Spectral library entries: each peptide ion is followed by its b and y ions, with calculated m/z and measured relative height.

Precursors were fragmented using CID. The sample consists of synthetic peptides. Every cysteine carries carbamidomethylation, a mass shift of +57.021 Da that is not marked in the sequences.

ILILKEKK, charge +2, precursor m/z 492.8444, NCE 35
147.113 128 y1
227.175 999 b2
275.208 553 y2
340.259 319 b3
355.744 42 b6++
404.250 149 y3
453.344 106 b4
532.345 298 y4
581.438 64 b5
645.429 531 y5
710.481 383 b6
758.513 617 y6
838.576 106 b7
871.598 21 y7

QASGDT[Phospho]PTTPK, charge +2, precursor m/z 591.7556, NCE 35
200.103 60 b2
244.166 180 y2
272.160 20 y5++
287.135 10 b3
344.156 10 b4
345.213 70 y3
362.667 10 y6++
420.181 40 y7++
446.261 10 y4
448.692 20 y8++
459.183 140 b5
492.208 170 y9++
527.726 60 y10++
543.314 999 y5
640.197 20 b6
724.328 200 y6
737.250 10 b7
838.298 10 b8
839.355 40 y7
896.376 40 y8
939.346 40 b9
983.408 130 y9
1054.445 10 y10

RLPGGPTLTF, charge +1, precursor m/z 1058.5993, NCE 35
424.267 70 b4
481.288 70 b5
578.341 80 b6
635.340 70 y6
679.389 80 b7
692.361 30 y7
789.414 999 y8
792.473 110 b8
893.520 509 b9
902.498 260 y9

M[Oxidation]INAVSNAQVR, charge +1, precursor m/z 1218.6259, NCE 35
402.246 182 y3
473.283 324 y4
587.326 545 y5
674.358 246 y6
746.350 376 b7
817.387 714 b8
844.464 389 y8
945.446 753 b9
958.506 272 y9
1044.514 999 b10
1071.591 623 y10

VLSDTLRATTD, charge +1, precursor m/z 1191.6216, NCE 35
516.266 20 b5
563.278 20 y5
629.350 20 b6
676.362 60 y6
777.410 999 y7
785.452 250 b7
856.489 50 b8
892.437 60 y8
957.536 60 b9
979.469 50 y9
1058.584 350 b10
1092.553 20 y10

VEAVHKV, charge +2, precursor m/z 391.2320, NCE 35
229.118 519 b2
246.181 80 y2
277.176 40 y5++
300.155 130 b3
332.692 260 b6++
341.698 320 y6++
383.240 210 y3
399.224 10 b4
482.309 110 y4
536.283 100 b5
553.346 999 y5
664.378 70 b6
682.388 210 y6

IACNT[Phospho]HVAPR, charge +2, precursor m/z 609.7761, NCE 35
175.119 60 y1
185.128 20 b2
272.172 839 y2
290.172 40 y5++
343.209 999 y3
345.159 90 b3
380.679 10 y6++
437.700 30 y7++
438.675 10 b7++
442.277 320 y4
459.202 180 b4
474.194 30 b8++
517.716 839 y8++
522.720 70 b9++
553.234 709 y9++
579.336 370 y5
640.216 10 b5
760.350 90 y6
777.275 170 b6
874.393 110 y7
876.343 619 b7
947.380 759 b8
1034.424 30 y8
1044.433 40 b9

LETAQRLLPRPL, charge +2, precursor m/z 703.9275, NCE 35
229.155 60 y2
243.134 30 b2
344.182 20 b3
354.742 10 y6++
385.256 20 y3
415.219 10 b4
432.793 20 y7++
482.309 260 y4
496.822 20 y8++
532.340 40 y9++
543.277 20 b5
582.864 999 y10++
589.854 689 b10++
595.393 150 y5
638.380 400 b11++
647.385 999 y11++
708.477 70 y6
812.462 60 b7
864.578 10 y7
925.547 330 b8
1178.700 20 b10

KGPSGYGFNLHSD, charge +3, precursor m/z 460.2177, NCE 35
134.045 20 y1
221.077 40 y2
236.114 10 y4++
293.135 170 y5++
295.650 50 b6++
324.161 150 b7++
358.136 300 y3
366.669 230 y6++
370.208 30 b4
395.180 300 y7++
397.695 579 b8++
427.230 120 b5
471.220 310 y4
476.712 30 y8++
505.222 30 y9++
511.259 120 b10++
548.738 40 y10++
579.788 150 b11++
585.263 999 y5
590.293 320 b6
597.265 20 y11++
623.304 160 b12++
625.775 20 y12++
647.315 589 b7
732.331 100 y6
789.353 120 y7
794.383 150 b8
908.426 20 b9

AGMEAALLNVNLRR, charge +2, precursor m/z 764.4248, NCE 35
260.106 24 b3
331.220 36 y2
389.149 84 b4
442.775 96 y7++
444.304 36 y3
460.186 84 b5
499.317 108 y8++
531.223 156 b6
534.835 72 y9++
558.347 48 y4
570.354 999 y10++
634.875 84 y11++
644.307 253 b7
657.415 96 y5
677.369 24 b13++
700.396 156 y12++
728.906 96 y13++
757.391 24 b8
771.458 60 y6
871.434 48 b9
884.542 193 y7
970.503 72 b10
997.627 84 y8
1068.664 60 y9
1084.546 24 b11
1139.701 36 y10
1197.630 60 b12
1268.743 12 y11
1353.731 397 b13

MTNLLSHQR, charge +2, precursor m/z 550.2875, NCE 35
175.119 34 y1
233.095 80 b2
303.178 184 y2
347.138 161 b3
377.222 23 y6++
434.243 310 y7++
440.236 253 y3
460.222 207 b4
463.232 23 b8++
484.767 264 y8++
527.268 999 y4
573.307 69 b5
640.353 735 y5
660.339 34 b6
753.437 195 y6
797.397 103 b7
867.480 207 y7
925.456 57 b8
968.527 34 y8

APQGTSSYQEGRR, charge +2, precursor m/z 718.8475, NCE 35
297.156 61 b3
331.220 46 y2
354.177 92 b4
388.242 461 y3
455.225 138 b5
491.739 92 y8++
517.284 108 y4
542.257 138 b6
570.773 999 y10++
629.289 92 b7
631.792 169 b12++
634.803 553 y11++
683.329 876 y12++
792.352 154 b8
808.406 169 y6
895.438 92 y7
920.411 61 b9
982.470 154 y8
1049.453 353 b10
1083.518 46 y9
1106.475 108 b11
1140.539 323 y10
1262.576 768 b12
1268.598 31 y11

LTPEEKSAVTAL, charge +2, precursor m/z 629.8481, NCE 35
215.139 10 b2
304.187 10 y3
522.782 999 y10++
528.782 20 b10++
564.301 50 b11++
573.306 20 y11++
955.509 40 b9
1044.557 70 y10
1056.557 10 b10

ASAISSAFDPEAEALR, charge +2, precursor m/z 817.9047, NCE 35
288.203 10 y2
343.198 60 b4
359.240 70 y3
430.230 50 b5
488.283 60 y4
517.262 50 b6
559.320 50 y5
588.299 170 b7
603.293 10 y11++
646.810 40 y12++
688.362 20 y6
703.352 90 y13++
735.367 170 b8
738.870 60 y14++
782.386 20 y15++
785.415 689 y7
850.394 300 b9
900.442 639 y8
1047.510 999 y9
1076.490 20 b11
1118.548 290 y10
1147.527 40 b12
1205.580 260 y11
1276.569 70 b13
1292.612 410 y12
1347.606 20 b14
1405.696 10 y13
1460.690 30 b15